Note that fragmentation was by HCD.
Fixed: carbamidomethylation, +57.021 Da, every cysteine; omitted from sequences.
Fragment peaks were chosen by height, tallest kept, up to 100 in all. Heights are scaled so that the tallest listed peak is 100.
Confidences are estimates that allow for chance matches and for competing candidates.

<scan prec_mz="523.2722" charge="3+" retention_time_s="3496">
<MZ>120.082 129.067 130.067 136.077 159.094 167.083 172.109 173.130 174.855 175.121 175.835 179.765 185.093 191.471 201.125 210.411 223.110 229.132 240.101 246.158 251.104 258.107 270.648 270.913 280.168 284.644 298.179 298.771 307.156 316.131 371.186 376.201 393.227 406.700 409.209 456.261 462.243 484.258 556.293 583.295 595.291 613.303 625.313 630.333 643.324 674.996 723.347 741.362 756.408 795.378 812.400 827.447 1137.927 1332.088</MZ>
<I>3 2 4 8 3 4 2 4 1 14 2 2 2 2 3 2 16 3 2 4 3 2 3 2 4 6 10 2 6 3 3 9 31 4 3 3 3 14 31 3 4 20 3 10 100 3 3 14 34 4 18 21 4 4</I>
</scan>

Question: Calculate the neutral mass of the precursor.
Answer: 1566.795 Da, obtained as 3 × (m/z − 1.00728).

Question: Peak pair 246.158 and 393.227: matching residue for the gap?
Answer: Taking the difference yields 147.069, in agreement with phenylalanine (F), residue mass 147.068.

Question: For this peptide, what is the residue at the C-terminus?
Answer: R (arginine).

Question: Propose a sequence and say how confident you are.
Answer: PSLWEQALSYFAR - very high, 99%

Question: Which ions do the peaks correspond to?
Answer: immonium F = 120.082 | immonium Y = 136.077 | immonium W = 159.094 | b(2)-H2O = 167.083 | int SL-CO = 173.130 | y(1) = 175.121 | b(2) = 185.093 | int SL = 201.125 | int SY-CO = 223.110 | y(2)-NH3 = 229.132 | y(2) = 246.158 | int SY = 251.104 | b(3)-H2O = 280.168 | b(3) = 298.179 | int WE = 316.131 | y(3)-NH3 = 376.201 | y(3) = 393.227 | a(4) = 456.261 | b(4) = 484.258 | y(4) = 556.293 | b(5)-H2O = 595.291 | b(5) = 613.303 | y(5)-H2O = 625.313 | y(5) = 643.324 | b(6)-H2O = 723.347 | b(6) = 741.362 | y(6) = 756.408 | b(7)-NH3 = 795.378 | b(7) = 812.400 | y(7) = 827.447

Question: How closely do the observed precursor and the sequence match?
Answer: Calc. m/z 523.2683, error +7.4 ppm.

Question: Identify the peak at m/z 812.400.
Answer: The ion b(7) accounts for m/z 812.400: the first 7 residues (PSLWEQA), charge 1+.